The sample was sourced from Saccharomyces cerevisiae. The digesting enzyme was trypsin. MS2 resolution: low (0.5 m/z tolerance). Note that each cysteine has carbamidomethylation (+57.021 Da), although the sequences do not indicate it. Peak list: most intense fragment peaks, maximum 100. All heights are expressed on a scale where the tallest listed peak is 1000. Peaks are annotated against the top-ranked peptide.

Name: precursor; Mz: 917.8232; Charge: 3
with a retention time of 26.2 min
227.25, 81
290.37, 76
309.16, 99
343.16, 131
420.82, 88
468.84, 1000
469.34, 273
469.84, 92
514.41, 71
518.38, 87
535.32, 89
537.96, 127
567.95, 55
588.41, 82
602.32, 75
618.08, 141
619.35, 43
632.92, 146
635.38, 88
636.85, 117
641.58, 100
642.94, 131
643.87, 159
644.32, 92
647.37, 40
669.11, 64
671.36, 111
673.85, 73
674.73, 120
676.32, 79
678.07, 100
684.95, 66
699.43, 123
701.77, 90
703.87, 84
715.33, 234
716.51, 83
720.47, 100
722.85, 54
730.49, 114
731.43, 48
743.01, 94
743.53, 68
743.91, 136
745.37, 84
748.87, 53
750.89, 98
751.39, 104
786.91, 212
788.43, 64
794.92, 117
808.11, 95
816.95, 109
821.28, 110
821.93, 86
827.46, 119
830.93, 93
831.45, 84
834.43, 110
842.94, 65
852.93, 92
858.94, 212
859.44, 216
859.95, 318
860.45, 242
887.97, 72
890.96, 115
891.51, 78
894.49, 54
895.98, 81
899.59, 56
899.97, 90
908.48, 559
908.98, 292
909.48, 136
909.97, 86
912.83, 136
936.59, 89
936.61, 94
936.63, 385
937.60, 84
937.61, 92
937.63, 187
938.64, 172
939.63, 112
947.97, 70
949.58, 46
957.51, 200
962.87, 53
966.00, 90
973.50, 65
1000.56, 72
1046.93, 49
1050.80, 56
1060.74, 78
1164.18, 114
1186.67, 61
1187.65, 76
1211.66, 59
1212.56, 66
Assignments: 468.84 y8^2, 514.41 y4, 644.32 b7, 745.37 b8, 794.92 b15^2, 858.94 b17^2, 908.48 b18^2, 936.63 y8, 937.60 y8+i
Rank 1: GAAIDESTLESHLYTAGVPPLDLLIR (85%)
Modified residues: none; Chemical formula: C123H199N31O40; Mass error: -0.5 ppm; Matched intensity: 21%; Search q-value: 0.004; Species: Saccharomyces cerevisiae; Observed mass: 2750.448 Da; Residues the ladder does not order: G1-S7, L9-T15, A16-G17, P19-D22, L23-R26